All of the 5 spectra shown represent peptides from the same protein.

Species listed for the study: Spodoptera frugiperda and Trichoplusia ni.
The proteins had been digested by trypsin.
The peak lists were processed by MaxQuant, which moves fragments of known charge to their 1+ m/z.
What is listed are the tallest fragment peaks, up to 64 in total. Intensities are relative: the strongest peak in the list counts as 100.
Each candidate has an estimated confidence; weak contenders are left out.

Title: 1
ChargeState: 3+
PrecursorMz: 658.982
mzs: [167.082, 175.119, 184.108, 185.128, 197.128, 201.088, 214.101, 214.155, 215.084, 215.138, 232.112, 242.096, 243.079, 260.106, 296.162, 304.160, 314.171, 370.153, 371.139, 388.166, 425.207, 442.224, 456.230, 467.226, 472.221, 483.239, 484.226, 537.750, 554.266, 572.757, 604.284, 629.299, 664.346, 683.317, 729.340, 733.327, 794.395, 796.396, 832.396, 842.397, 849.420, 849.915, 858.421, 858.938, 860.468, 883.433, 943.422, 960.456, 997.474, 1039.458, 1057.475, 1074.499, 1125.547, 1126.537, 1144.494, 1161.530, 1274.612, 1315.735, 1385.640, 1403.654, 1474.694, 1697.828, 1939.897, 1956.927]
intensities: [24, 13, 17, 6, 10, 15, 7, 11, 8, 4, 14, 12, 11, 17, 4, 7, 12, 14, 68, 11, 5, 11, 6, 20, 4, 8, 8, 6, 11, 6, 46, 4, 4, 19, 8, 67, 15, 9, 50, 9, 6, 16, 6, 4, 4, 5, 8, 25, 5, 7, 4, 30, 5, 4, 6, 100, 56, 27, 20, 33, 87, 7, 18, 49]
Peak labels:
175.119 y1 +R
304.160 y2 +E
467.226 y3 +Y
604.284 y4 +H
733.327 y5 +E
832.396 y6 +V
960.456 y7 +Q
1074.499 y8 +N
537.750 y8 2+
1161.530 y9 +S
1274.612 y10 +L
1403.654 y11 +E
1474.694 y12 +A
794.395 y13 2+ +I
858.421 y14 2+ +Q
260.106 b2 +QM
388.166 b3 +Q
943.422 y7-NH3
472.221 y7-NH3 2+
1057.475 y8-NH3
1144.494 y9-NH3
572.757 y9-NH3 2+
629.299 y10-NH3 2+
1385.640 y11-H2O
729.340 y12-NH3 2+
1697.828 y14-H2O
849.420 y14-H2O 2+
849.915 y14-NH3 2+
242.096 b2-H2O
243.079 b2-NH3
370.153 b3-H2O
371.139 b3-NH3
483.239 b4-H2O
484.226 b4-NH3
683.317 b6-H2O
796.396 b7-H2O
883.433 b8-H2O
997.474 b9-H2O
1125.547 b10-H2O
232.112 a2
185.128 int IA
201.088 int AE
296.162 int IAE-H2O
314.171 int IAE
Shortlist:
#1 QMQIAELSNQVEHYER (99%)

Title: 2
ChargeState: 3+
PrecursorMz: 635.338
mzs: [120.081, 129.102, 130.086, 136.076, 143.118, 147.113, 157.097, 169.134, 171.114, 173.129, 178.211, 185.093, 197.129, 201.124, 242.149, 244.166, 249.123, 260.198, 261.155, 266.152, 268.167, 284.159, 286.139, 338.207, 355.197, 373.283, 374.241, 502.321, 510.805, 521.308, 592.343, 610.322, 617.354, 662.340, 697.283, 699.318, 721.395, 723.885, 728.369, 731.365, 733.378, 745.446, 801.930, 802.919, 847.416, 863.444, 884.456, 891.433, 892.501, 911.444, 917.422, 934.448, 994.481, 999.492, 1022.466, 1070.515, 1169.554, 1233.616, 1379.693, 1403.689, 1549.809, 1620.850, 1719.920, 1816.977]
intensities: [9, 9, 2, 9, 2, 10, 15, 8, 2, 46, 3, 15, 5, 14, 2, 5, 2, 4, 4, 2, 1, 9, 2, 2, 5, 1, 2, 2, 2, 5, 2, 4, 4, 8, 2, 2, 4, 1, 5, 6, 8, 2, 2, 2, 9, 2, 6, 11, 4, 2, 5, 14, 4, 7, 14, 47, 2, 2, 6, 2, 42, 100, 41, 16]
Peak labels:
147.113 y1 +K
260.198 y2 +L
373.283 y3 +L
502.321 y4 +E
617.354 y5 +D
745.446 y6 +K
892.501 y7 +F
510.805 y8 2+ +K
1379.693 y11 +DED
1549.809 y13 +GL
1620.850 y14 +A
1719.920 y15 +V
1816.977 y16 +P
185.093 b2 +SP
284.159 b3 +V
355.197 b4 +A
129.102 y1-H2O
130.086 y1-NH3
801.930 y14-H2O 2+
266.152 b3-H2O
994.481 b10-H2O
157.097 a2
143.118 int VA-CO
169.134 int PV-CO
171.114 int VA
197.129 int PV
242.149 int AGL
268.167 int PVA
286.139 int GLD
120.081 immonium F
Shortlist:
#1 SPVAGLDEDKFKDELLK (99%)

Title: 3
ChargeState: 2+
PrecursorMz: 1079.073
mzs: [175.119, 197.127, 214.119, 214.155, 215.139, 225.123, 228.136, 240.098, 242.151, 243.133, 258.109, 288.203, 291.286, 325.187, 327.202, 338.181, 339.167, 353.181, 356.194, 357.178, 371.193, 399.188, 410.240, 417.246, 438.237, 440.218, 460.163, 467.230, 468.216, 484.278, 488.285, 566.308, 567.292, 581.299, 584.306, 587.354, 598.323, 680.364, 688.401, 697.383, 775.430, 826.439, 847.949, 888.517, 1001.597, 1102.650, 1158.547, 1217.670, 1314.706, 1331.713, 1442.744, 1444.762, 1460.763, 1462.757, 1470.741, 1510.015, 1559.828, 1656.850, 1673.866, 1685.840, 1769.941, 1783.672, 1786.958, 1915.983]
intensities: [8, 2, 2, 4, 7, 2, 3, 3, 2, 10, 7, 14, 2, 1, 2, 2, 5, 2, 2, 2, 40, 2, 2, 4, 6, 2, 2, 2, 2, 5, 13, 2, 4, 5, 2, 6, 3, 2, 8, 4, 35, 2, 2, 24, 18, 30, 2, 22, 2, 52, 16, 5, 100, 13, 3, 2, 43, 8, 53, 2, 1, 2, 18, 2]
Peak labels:
175.119 y1 +R
288.203 y2 +L
417.246 y3 +E
488.285 y4 +A
587.354 y5 +V
688.401 y6 +T
775.430 y7 +S
888.517 y8 +L
1001.597 y9 +L
1102.650 y10 +T
1217.670 y11 +D
1331.713 y12 +N
1460.763 y13 +E
1559.828 y14 +V
1673.866 y15 +N
1786.958 y16 +L
243.133 b2 +IE
371.193 b3 +Q
484.278 b4 +L
598.323 b5 +N
697.383 b6 +V
826.439 b7 +E
1314.706 y12-NH3
1442.744 y13-H2O
1656.850 y15-NH3
1769.941 y16-NH3
225.123 b2-H2O
353.181 b3-H2O
581.299 b5-NH3
680.364 b6-NH3
215.139 a2
214.119 int NV
214.155 int QL-CO
228.136 int LN
240.098 int EQ-H2O
242.151 int QL
258.109 int EQ
327.202 int LNV
356.194 int QLN
Shortlist:
#1 IEQLNVENDTLLSTVAELR (99%)

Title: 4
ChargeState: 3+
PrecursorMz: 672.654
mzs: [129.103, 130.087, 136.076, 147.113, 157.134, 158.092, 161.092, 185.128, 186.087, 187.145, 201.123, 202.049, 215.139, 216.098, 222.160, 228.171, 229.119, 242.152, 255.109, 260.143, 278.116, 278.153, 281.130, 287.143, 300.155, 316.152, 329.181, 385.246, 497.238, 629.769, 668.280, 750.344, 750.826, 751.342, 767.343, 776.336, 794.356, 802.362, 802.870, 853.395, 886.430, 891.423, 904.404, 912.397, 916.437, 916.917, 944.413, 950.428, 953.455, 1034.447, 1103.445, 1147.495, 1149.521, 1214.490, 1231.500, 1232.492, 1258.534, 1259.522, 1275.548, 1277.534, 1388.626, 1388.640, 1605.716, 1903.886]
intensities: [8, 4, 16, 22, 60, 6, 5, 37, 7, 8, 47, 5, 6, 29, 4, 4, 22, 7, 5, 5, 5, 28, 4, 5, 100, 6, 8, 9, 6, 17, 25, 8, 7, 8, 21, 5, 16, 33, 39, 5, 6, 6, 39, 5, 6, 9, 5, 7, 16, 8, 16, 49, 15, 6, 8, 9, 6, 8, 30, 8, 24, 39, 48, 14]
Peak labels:
147.113 y1 +K
278.153 y2 +M
668.280 y5 +C(cam)TE
767.343 y6 +V
904.404 y7 +H
1147.495 y9 +NE
1275.548 y10 +Q
1388.626 y11 +L
802.362 y13 2+ +SQ
185.128 b2 +LA
300.155 b3 +D
129.103 y1-H2O
130.087 y1-NH3
260.143 y2-H2O
1258.534 y10-NH3
629.769 y10-NH3 2+
750.344 y12-NH3 2+
157.134 a2
201.123 int IS
216.098 int SQ
229.119 int DI
242.152 int QL
316.152 int DIS
329.181 int ISQ
802.870 y13 2+ iso1
Shortlist:
#1 LADISQLQNEHVC(cam)TEMK (99%)

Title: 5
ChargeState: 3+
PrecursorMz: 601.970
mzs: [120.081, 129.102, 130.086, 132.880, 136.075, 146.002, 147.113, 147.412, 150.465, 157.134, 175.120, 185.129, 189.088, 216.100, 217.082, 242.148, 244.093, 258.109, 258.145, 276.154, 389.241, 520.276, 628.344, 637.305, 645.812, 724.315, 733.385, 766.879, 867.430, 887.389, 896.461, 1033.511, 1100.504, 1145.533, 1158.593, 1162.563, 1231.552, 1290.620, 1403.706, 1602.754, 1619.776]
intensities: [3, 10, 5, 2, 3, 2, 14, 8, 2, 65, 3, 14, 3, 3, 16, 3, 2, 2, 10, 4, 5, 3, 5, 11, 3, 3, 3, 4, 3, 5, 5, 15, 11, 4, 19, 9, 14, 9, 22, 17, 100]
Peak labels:
147.113 y1 +K
276.154 y2 +E
389.241 y3 +L
520.276 y4 +M
733.385 y6 +NV
896.461 y7 +Y
1033.511 y8 +H
1162.563 y9 +E
1290.620 y10 +Q
645.812 y10 2+
1403.706 y11 +I
766.879 y12 2+ +E
1619.776 y13 +S
185.129 b2 +AL
129.102 y1-H2O
130.086 y1-NH3
258.145 y2-H2O
1145.533 y9-NH3
637.305 y10-NH3 2+
1602.754 y13-NH3
157.134 a2
189.088 int SE-CO
217.082 int SE
258.109 int QE
136.075 immonium Y
Shortlist:
#1 ALSEIQEHYNVMLEK (99%)

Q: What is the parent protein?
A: Protein lava lamp-like (LOC113508037, A0A7E5X0V2, Trichoplusia ni).